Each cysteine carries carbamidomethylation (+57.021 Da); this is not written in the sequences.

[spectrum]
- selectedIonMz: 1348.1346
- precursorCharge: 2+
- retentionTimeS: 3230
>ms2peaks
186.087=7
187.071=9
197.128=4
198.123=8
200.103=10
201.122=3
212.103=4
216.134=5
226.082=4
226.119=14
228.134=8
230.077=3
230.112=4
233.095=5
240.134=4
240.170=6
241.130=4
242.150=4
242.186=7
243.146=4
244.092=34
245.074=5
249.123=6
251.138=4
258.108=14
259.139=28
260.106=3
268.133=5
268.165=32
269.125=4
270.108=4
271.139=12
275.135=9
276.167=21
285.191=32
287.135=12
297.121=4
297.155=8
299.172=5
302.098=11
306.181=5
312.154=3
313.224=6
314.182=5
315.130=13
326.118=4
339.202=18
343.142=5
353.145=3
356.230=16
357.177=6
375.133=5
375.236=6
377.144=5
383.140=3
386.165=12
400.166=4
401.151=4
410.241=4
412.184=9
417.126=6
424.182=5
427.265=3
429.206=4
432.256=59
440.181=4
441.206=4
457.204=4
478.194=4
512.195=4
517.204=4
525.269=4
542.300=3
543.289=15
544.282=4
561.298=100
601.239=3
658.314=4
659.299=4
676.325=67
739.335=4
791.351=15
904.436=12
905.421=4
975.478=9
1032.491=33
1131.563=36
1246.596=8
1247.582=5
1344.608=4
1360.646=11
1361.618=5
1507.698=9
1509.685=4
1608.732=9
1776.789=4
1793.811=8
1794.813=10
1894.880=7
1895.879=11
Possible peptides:
- LK[Carbamyl]AADQMTGQTFNDVGALDDEGVTR (0.85)
- [Carbamyl]-LKAADQMTGQTFNDVGALDDEGVTR (0.05)
These differ only in where the modification sits.
Modified residues: carbamylation on K2
Formula: C111H179N33O43S
Monoisotopic mass: 2694.2555 Da
Neutral mass: 2694.255 Da
Order not fixed by the main ion series: L1-K2, Q6-M7, G9-Q10, T24-R25
Interpreted peaks for the first candidate: y2 = 276.167; y3 = 375.236; y4 = 432.256; y5 = 561.298; y6 = 676.325; y7 = 791.351; y8 = 904.436; y9 = 975.478; y10 = 1032.491; y11 = 1131.563; y12 = 1246.596; y13 = 1360.646; y14 = 1507.698; y15 = 1608.732; y17 = 1793.811; y18 = 1894.880; b2 = 285.191; b3 = 356.230; b4 = 427.265; b5 = 542.300; y2-NH3 = 259.139; y5-H2O = 543.289; y6-H2O = 658.314; y6-NH3 = 659.299; y17-NH3 = 1776.789; b2-NH3 = 268.165; b3-NH3 = 339.202; b4-NH3 = 410.241; b5-NH3 = 525.269; internal GQ = 186.087; internal AD = 187.071; internal VT = 201.122; internal QT-H2O = 212.103; internal VGA = 228.134; internal ND = 230.077; internal QT = 230.112; internal MT = 233.095; internal GAL = 242.150; internal K[Carbamyl]A = 243.146; internal DQ = 244.092; internal DE = 245.074; internal TF = 249.123; internal AAD = 258.108; internal QM = 260.106; internal TGQ-H2O = 269.125; internal TGQ = 287.135; internal DEG = 302.098; internal K[Carbamyl]AA = 314.182; internal ADQ = 315.130; internal GALD = 357.177; internal DQM = 375.133; internal FND = 377.144; internal AADQ = 386.165; internal DDEG = 417.126; internal K[Carbamyl]AAD = 429.206; internal TFND = 478.194; y17 iso1 = 1794.813; y18 iso1 = 1895.879

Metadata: The protein sample was treated with trypsin for digestion. Fragmentation technique: HCD.